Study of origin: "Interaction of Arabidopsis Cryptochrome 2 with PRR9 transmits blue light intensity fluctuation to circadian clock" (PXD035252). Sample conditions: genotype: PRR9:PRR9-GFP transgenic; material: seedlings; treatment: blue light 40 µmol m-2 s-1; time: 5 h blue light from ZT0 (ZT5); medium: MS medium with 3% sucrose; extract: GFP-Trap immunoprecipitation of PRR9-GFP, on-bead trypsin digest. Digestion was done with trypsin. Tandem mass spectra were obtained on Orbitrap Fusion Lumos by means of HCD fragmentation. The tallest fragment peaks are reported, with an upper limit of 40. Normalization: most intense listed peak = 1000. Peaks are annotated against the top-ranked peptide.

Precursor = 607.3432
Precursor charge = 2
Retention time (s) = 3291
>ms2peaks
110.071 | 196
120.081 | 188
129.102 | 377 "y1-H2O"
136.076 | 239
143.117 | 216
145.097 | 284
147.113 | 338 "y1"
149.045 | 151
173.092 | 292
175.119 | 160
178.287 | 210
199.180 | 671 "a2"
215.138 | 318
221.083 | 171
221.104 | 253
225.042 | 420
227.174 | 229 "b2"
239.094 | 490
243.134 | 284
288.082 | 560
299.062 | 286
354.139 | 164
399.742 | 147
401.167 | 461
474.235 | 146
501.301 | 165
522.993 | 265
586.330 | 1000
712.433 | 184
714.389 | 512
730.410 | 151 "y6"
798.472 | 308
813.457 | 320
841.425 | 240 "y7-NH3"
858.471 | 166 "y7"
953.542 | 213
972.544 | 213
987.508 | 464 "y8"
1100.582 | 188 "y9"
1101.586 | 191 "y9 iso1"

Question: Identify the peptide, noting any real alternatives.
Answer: ILEQNLNIEK
Conf.: 0.99

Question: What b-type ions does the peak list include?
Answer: b2.